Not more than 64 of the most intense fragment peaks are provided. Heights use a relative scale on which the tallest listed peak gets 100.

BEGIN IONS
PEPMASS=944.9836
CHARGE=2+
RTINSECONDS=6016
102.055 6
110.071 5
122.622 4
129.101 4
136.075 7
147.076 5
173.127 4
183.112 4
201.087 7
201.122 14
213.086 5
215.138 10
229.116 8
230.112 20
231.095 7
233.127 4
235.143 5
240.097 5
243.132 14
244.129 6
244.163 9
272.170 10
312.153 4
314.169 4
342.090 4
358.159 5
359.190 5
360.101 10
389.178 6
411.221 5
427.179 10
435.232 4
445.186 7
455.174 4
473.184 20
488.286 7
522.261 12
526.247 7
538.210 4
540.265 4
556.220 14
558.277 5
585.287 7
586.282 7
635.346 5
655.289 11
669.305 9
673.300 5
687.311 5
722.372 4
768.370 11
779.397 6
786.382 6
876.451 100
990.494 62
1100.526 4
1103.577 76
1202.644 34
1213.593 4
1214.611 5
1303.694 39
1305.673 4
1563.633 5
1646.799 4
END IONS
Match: IEDDLTVLNPGSISYPR
Probability correct: 99%
Chemical formula: C83H133N21O29
Calculated monoisotopic mass: 1887.9578 Da
Cleavages seen: 14 of 16
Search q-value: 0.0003
Protein match: Phosphoesterase (GXM18_10430, A0ABX6J9A6)
Protein positions: 117-133
Organism: Blautia producta
Precursor neutral mass: 1887.953 Da
Order not fixed by the main ion series: I1-E2, P16-R17
Fragment ions: 102.055 imm E, 136.075 imm Y, 173.127 int(TV-28), 183.112 int(TV-18), 201.122 int(TV), 215.138 a2, 229.116 int(DL), 243.132 b2, 272.170 y2, 342.090 int(EDD-18), 358.159 b3, 360.101 int(EDD), 435.232 y3, 455.174 b4-18, 473.184 b4, 522.261 y4, 635.346 y5, 669.305 b6-18, 687.311 b6, 722.372 y6, 768.370 b7-18, 779.397 y7, 786.382 b7, 876.451 y8, 990.494 y9, 1103.577 y10, 1202.644 y11, 1303.694 y12

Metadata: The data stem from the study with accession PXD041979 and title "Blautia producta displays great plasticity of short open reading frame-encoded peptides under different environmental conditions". The sample comes from Blautia producta ATCC 27340 = DSM 2950. Sample conditions: strain: DSM 2950; genome: CP039126; material: cells; time: exponential phase; medium: YCFA; extract: low-molecular-weight fraction, basic depletion (ACN/TEAB). Cleaved with trypsin. Fragmentation by HCD.